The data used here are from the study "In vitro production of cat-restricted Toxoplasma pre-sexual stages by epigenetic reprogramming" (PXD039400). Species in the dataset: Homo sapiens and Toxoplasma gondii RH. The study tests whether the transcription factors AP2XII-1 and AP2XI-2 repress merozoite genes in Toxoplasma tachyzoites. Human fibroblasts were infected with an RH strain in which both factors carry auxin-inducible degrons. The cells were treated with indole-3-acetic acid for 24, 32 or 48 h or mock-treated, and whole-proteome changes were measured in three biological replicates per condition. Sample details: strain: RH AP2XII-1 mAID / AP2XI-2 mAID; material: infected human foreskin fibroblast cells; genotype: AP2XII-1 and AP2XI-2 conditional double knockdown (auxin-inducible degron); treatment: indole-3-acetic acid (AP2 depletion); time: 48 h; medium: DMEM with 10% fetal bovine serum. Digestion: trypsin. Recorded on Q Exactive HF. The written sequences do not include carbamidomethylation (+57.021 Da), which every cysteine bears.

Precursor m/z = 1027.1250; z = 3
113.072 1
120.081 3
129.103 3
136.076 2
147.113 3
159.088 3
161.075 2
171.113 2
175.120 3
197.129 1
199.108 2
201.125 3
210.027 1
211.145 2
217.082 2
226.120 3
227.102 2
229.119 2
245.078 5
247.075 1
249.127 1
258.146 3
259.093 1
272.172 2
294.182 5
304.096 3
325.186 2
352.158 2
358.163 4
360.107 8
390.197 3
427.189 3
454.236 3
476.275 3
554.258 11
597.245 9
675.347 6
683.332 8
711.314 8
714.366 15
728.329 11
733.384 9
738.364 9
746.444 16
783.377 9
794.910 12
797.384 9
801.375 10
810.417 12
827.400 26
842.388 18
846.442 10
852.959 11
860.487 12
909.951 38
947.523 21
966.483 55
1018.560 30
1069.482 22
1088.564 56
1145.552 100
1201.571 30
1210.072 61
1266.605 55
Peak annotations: 129.103: y1-18, 147.113: y1, 161.075: a2, 201.125: internal LS, 217.082: internal ES, 229.119: internal DL, 245.078: internal DE, 247.075: internal MD, 258.146: y2-18, 304.096: b3, 358.163: internal EDL, 360.107: internal DED, 476.275: y4, 733.384: y6, 738.364: y13^2+, 794.910: y14^2+, 846.442: y7, 909.951: y16^2+, 966.483: y17^2+, 1145.552: y20^2+, 1210.072: y21^2+, 1266.605: y22^2+
Interpretation: GMDEDLEDNELDDLSAADRELQESLEK (prob. 90%)
Modifications: none; Molecular formula: C124H199N33O56S; Calculated mass: 3078.3459 Da; Precursor mass error: +2.4 ppm; Protein: SART-1 domain-containing protein (BN1205_009570, B9QI06); Observed mass: 3078.353 Da